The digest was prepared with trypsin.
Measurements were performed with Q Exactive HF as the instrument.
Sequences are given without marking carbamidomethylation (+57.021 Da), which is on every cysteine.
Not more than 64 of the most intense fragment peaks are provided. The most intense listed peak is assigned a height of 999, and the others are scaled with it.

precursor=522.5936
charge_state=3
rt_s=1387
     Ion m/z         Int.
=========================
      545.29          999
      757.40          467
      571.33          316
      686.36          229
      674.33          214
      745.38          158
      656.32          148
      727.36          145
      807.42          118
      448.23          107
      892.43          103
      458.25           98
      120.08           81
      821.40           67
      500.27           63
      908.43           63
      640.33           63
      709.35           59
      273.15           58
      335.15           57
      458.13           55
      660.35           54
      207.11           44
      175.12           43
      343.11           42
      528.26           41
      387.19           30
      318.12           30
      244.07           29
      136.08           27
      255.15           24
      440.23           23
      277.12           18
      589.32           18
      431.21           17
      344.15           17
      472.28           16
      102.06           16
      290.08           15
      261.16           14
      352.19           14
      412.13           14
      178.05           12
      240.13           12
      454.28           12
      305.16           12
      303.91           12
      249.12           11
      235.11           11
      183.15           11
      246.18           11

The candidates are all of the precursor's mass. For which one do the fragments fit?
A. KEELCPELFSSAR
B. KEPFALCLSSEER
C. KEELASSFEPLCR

Option C, KEELASSFEPLCR.

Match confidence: secure
Peak identities:
102.06,E immonium
120.08,F immonium
175.12,y1
207.11,int(SF-CO)
235.11,int(SF)
240.13,b2-H2O
249.12,int(FE-CO)
273.15,y4 2+
277.12,int(FE)
318.12,y2-NH3
335.15,y2
387.19,b3
431.21,y3-NH3
448.23,y3
472.28,a4
500.27,b4
528.26,y4-NH3
545.29,y4
640.33,b6-H2O
656.32,y5-H2O
674.33,y5
727.36,b7-H2O
745.38,b7
821.40,y6
892.43,b8
908.43,y7